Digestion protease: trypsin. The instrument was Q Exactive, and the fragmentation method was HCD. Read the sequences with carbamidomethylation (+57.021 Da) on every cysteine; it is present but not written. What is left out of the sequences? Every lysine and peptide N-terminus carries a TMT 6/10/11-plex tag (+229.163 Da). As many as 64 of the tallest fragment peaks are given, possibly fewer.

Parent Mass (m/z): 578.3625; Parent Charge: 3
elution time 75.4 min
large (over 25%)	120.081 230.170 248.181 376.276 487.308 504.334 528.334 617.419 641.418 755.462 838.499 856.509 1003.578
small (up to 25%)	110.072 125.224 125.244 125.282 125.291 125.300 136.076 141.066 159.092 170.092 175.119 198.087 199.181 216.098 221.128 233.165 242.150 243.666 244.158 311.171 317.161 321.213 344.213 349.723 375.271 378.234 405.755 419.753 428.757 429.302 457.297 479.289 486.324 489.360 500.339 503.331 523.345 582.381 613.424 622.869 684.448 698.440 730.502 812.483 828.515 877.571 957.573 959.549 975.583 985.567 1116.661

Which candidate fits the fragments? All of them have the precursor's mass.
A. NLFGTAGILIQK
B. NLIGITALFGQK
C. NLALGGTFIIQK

It is C, NLALGGTFIIQK. Tally of matched b and y ions: 9 for A, 4 for B and 14 for C.

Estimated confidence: 99%
Marked peaks: 504.334 y2; 120.081 imm. F; 617.419 y3; 376.276 y1; 528.334 b3; 856.509 b7; 838.499 b7-H2O; 641.418 b4; 230.170 tag ion; 755.462 b6; 487.308 y2-NH3; 1003.578 b8; 457.297 b2; 698.440 b5; 730.502 y4; 985.567 b8-H2O; 198.087 internal GGT-H2O; 828.515 a7; 344.213 b1; 975.583 a8; 486.324 y2-H2O; 244.158 y2-NH3(2+); 1116.661 b9; 429.302 a2; 613.424 a4; 242.150 internal IQ; 877.571 y5; 500.339 a3; 216.098 internal GGT